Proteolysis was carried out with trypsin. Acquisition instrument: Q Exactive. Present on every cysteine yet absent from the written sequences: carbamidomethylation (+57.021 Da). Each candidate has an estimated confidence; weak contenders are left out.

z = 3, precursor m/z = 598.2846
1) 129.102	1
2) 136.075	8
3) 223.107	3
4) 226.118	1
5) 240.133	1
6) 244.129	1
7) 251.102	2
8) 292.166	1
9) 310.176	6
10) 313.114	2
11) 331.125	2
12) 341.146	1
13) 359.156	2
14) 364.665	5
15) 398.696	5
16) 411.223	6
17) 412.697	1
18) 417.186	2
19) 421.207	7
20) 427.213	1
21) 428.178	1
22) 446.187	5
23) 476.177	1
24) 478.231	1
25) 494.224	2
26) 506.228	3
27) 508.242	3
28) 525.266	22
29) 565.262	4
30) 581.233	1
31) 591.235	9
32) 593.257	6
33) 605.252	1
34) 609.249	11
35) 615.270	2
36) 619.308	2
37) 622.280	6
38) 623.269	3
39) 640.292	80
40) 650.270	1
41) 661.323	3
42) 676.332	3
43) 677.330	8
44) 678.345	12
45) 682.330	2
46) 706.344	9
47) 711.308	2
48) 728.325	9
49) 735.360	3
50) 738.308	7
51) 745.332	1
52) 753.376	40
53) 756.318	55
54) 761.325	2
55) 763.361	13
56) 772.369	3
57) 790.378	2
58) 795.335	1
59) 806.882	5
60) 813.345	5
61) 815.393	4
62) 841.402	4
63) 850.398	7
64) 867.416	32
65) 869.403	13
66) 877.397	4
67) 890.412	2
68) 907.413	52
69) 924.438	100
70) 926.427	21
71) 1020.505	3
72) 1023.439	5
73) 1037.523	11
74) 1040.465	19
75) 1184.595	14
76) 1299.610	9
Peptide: YSDKDFLGNIDNTYK (0.99)
PTMs: none; Share of listed intensity explained: 85%; Cleavages seen: 12 of 14; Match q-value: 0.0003; Observed mass: 1791.832 Da
Explained peaks:
| m/z | ion |
|---|---|
| 129.102 | y1-H2O |
| 136.075 | immonium Y |
| 223.107 | a2 |
| 244.129 | internal DK |
| 251.102 | b2 |
| 292.166 | y2-H2O |
| 310.176 | y2 |
| 313.114 | internal DNT-H2O |
| 331.125 | internal DNT |
| 359.156 | internal DKD |
| 411.223 | y3 |
| 446.187 | internal SDKD |
| 494.224 | b4 |
| 508.242 | y4-NH3 |
| 525.266 | y4 |
| 591.235 | b5-H2O |
| 609.249 | b5 |
| 622.280 | y5-H2O |
| 623.269 | y5-NH3 |
| 640.292 | y5 |
| 728.325 | a6 |
| 735.360 | y6-H2O |
| 738.308 | b6-H2O |
| 753.376 | y6 |
| 756.318 | b6 |
| 763.361 | y13-NH3++ |
| 806.882 | y14-NH3++ |
| 815.393 | y14++ |
| 841.402 | a7 |
| 850.398 | y7-NH3 |
| 867.416 | y7 |
| 869.403 | b7 |
| 907.413 | y8-NH3 |
| 924.438 | y8 |
| 926.427 | b8 |
| 1020.505 | y9-NH3 |
| 1023.439 | b9-NH3 |
| 1037.523 | y9 |
| 1040.465 | b9 |
| 1184.595 | y10 |
| 1299.610 | y11 |